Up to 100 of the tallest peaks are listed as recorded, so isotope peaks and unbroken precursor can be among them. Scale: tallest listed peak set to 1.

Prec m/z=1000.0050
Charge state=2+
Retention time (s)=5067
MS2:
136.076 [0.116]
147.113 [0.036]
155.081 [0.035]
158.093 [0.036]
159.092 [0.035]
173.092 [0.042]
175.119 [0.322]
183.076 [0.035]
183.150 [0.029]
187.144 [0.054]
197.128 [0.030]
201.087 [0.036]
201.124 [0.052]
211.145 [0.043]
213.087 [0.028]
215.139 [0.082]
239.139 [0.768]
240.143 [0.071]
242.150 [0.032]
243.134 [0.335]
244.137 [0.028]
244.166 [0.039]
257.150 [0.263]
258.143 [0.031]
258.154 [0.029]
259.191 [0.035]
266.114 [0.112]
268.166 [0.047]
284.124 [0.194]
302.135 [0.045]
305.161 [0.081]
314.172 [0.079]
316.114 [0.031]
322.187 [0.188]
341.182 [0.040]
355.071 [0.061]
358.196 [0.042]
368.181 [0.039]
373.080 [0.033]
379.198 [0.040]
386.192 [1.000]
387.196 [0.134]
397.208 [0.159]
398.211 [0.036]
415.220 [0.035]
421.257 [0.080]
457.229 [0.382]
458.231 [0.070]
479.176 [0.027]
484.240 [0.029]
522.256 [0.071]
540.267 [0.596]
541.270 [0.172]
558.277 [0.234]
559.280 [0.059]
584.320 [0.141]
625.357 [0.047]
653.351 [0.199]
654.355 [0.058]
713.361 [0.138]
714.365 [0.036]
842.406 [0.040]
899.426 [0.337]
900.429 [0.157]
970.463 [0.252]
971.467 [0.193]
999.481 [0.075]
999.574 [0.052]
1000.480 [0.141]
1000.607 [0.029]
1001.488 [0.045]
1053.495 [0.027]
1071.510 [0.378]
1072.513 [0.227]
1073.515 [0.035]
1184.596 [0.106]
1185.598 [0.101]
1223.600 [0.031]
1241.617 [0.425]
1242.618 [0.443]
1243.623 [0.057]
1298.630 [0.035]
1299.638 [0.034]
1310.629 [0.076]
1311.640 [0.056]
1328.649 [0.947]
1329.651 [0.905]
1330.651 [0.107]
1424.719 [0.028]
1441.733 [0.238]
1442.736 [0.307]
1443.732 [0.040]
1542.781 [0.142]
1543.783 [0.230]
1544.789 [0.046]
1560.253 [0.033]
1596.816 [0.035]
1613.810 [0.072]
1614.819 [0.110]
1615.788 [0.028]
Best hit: (+42.01)-TLEATISGLTAGEEYVFR, probability 99%
Intensity explained: 89%
Bond coverage: 16 of 17
Protein: Titin (TTN, Q8WZ42)
Residues: 26277-26294
Observed mass: 1997.995 Da
Order taken from the database: T1-L2
Peak identities: {"175.12": "y1 +R", "322.19": "y2 +F", "421.26": "y3 +V", "584.32": "y4 +Y", "713.36": "y5 +E", "842.41": "y6 +E", "899.43": "y7 +G", "970.46": "y8 +A", "1071.51": "y9 +T", "1184.60": "y10 +L", "1241.62": "y11 +G", "1328.65": "y12 +S", "1441.73": "y13 +I", "1542.78": "y14 +T", "1613.81": "y15 +A", "257.15": "b2 +(+42.01)-TL", "386.19": "b3 +E", "457.23": "b4 +A", "558.28": "b5 +T", "158.09": "y1-NH3", "305.16": "y2-NH3", "1053.50": "y9-H2O", "1223.60": "y11-H2O", "1310.63": "y12-H2O", "239.14": "b2-H2O", "368.18": "b3-H2O", "540.27": "b5-H2O", "653.35": "b6-H2O", "358.20": "a3", "155.08": "int(AT-H2O)", "173.09": "int(AT)", "183.08": "int(EA-H2O)", "187.14": "int(TI-CO)", "197.13": "int(TI-H2O)", "201.09": "int(EA)", "201.12": "int(IS)", "215.14": "int(TI)", "243.13": "int(LE)", "258.14": "int(ISG)", "284.12": "int(EAT-H2O)", "302.14": "int(EAT)", "314.17": "int(LEA)", "316.11": "int(GEE)", "415.22": "int(LEAT)", "479.18": "int(GEEY)", "136.08": "immonium Y", "240.14": "b2-H2O+i", "244.14": "int(LE)+i", "258.15": "b2+i", "387.20": "b3+i", "458.23": "b4+i", "541.27": "b5-H2O+i", "559.28": "b5+i", "654.36": "b6-H2O+i", "714.37": "y5+i", "900.43": "y7+i", "971.47": "y8+i", "1072.51": "y9+i", "1073.52": "y9+2i", "1185.60": "y10+i", "1242.62": "y11+i", "1243.62": "y11+2i", "1311.64": "y12-H2O+i", "1329.65": "y12+i", "1330.65": "y12+2i", "1442.74": "y13+i", "1443.73": "y13+2i", "1543.78": "y14+i", "1544.79": "y14+2i", "1614.82": "y15+i"}

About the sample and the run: Organism of origin: Homo sapiens. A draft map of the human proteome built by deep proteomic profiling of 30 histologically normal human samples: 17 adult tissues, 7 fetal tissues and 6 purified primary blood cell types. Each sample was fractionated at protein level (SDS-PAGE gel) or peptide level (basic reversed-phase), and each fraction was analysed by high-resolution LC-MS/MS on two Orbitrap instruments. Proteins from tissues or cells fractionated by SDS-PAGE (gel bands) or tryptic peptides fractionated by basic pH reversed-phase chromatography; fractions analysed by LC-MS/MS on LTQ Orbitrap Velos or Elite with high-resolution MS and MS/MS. Recorded for this sample: clinical group: histologically normal; time: fetal; material: heart; extract: SDS-PAGE gel protein fractionation; method: gel fractionation, LTQ Orbitrap Velos; fraction: 03. The protease here was trypsin. Fragmentation | HCD.